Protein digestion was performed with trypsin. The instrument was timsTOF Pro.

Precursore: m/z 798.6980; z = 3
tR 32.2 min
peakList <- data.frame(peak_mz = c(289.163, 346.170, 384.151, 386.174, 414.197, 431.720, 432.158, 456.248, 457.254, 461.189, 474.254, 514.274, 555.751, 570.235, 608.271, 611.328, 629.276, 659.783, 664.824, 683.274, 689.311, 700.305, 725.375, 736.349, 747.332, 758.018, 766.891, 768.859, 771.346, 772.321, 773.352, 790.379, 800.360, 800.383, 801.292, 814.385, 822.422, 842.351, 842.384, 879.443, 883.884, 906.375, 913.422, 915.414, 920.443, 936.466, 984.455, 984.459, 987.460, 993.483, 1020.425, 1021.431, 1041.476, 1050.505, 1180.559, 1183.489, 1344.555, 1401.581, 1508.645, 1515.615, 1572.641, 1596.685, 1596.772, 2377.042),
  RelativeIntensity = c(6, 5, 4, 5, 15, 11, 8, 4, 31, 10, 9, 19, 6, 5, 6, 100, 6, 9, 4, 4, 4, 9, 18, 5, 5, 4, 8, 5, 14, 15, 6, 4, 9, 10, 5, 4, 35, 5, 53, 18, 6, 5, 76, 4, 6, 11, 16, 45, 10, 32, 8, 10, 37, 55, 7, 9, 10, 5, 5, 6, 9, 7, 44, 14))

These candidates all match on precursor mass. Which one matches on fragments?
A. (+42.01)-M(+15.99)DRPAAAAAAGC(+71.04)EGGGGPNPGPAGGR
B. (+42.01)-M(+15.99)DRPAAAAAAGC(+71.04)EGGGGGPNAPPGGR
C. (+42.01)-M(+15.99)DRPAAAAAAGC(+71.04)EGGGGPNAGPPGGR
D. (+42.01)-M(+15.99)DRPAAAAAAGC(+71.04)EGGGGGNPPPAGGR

A, sequence (+42.01)-M(+15.99)DRPAAAAAAGC(+71.04)EGGGGPNPGPAGGR. Looking at matched b and y ions, we get 24 for A, 20 for B, 22 for C and 21 for D.

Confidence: near certain
Peak annotations: 289.163: y3, 386.174: b7 2+, 431.720: y10-NH3 2+, 432.158: AGC(+71.04)E internal, 457.254: y5, 461.189: b3, 514.274: y6, 608.271: b12 2+, 611.328: y7, 629.276: b5, 683.274: b6-NH3, 700.305: b6, 725.375: y8, 771.346: b7, 814.385: a8, 822.422: y9, 842.384: b8, 879.443: y10, 913.422: b9, 936.466: y11, 984.455: b10, 993.483: y12, 1041.476: b11, 1050.505: y13, 1344.555: b13, 1401.581: b14, 1508.645: b17-CH4SO, 1515.615: b16, 1572.641: b17